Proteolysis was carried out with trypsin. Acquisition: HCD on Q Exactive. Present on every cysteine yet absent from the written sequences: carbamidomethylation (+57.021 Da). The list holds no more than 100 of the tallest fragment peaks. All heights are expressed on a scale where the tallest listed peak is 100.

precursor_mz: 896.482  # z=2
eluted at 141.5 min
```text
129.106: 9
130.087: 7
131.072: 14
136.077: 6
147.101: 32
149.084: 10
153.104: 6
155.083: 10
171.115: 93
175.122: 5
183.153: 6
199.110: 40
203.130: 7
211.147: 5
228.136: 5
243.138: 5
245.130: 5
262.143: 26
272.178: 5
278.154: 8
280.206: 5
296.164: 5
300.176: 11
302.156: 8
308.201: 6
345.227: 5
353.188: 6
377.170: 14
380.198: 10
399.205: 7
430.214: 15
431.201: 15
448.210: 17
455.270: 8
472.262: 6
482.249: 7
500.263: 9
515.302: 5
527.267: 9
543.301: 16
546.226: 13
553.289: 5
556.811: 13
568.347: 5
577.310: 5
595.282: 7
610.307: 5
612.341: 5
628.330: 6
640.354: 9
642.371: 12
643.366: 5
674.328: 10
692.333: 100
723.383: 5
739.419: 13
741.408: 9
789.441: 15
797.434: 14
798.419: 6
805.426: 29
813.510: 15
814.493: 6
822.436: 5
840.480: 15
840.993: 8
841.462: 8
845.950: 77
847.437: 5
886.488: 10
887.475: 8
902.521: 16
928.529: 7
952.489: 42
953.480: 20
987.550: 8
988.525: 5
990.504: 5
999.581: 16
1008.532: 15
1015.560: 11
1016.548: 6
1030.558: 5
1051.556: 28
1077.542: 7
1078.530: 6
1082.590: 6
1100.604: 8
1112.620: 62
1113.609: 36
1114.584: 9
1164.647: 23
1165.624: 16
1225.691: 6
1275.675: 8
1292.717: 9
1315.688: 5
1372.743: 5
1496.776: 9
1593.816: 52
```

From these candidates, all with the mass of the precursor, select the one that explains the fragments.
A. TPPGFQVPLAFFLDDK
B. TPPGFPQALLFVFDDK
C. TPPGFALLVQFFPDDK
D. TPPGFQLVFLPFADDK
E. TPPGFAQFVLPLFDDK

Chosen: D (TPPGFQLVFLPFADDK). Matched b and y ions: 11 for A, 9 for B, 9 for C, 14 for D and 9 for E.

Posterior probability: 0.99
Interpreted peaks: y2 (262.143), y3 (377.170), y4 (448.210), y5 (595.282), y6 (692.333), y7 (805.426), y8 (952.489), y9 (1051.556), y10 (1164.647), y11 (1292.717), y13 (1496.776), y14++ (797.434), y15++ (845.950), b2 (199.110), b3 (296.164), b4 (353.188), b5 (500.263), b7 (741.408), b8 (840.480), b9 (987.550), y1-NH3 (130.087), y6-H2O (674.328), y11-NH3 (1275.675), b3-H2O (278.154), b5-H2O (482.249), b6-H2O (610.307), b7-H2O (723.383), a2 (171.115), a5 (472.262), p-H2O++ (887.475), int(PG) (155.083), int(LP-CO) (183.153), int(LP) (211.147), int(PF) (245.130), int(PGF) (302.156), int(PPGF) (399.205), int(PGFQ) (430.214), int(PFAD) (431.201), int(PPGFQ) (527.267), int(PGFQL) (543.301), int(PFADD) (546.226), int(PPGFQL) (640.354), int(PGFQLV) (642.371)